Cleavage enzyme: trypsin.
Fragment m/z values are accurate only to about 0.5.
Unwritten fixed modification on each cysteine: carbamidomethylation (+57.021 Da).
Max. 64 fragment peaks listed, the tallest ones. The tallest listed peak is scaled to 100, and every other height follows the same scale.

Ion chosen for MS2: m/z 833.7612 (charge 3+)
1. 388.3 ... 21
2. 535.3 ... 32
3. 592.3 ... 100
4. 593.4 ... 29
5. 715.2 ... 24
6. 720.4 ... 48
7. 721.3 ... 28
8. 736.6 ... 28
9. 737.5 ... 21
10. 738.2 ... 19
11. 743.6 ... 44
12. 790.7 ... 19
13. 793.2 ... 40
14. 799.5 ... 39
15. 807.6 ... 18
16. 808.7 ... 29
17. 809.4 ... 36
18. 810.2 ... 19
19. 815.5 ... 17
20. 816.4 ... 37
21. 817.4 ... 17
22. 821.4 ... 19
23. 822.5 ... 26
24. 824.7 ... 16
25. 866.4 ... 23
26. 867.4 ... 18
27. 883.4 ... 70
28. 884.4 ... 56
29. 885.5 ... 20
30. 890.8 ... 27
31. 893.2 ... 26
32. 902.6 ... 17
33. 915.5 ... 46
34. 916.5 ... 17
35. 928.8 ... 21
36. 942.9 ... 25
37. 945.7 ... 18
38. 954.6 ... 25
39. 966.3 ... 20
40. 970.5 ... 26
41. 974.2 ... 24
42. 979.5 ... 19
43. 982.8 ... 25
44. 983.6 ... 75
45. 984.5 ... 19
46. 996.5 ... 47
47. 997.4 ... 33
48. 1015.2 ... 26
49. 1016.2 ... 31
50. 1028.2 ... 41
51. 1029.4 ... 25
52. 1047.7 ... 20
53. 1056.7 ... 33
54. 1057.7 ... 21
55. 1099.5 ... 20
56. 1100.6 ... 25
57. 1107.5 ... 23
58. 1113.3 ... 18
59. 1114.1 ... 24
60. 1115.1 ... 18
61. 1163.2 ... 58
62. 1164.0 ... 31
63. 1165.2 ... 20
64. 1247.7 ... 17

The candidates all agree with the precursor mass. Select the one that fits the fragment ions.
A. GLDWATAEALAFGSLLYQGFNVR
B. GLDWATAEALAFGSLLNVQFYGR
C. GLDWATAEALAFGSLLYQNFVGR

Best fit: A

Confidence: very strong
Marked peaks: 388.3 = y3+ +NVR, 535.3 = y4+ +F, 592.3 = y5+ +G, 720.4 = y6+ +Q, 883.4 = y7+ +Y, 996.5 = y8+ +L, 736.6 = y13++, 793.2 = y14++ +L, 893.2 = y16++ +EA, 928.8 = y17++ +A, 1107.5 = y20++ +WAT, 715.2 = b7+, 915.5 = b9+ +EA, 1099.5 = b11+ +LA, 809.4 = b16++, 890.8 = b17++ +Y, 954.6 = b18++ +Q, 1056.7 = b20++ +GF, 1163.2 = b22++ +NV, 866.4 = y7-NH3+, 743.6 = b15-H2O++, 945.7 = b18-H2O++, 1047.7 = b20-H2O++, 593.4 = y5+ isotope, 721.3 = y6+ isotope, 916.5 = b9+ isotope, 997.4 = y8+ isotope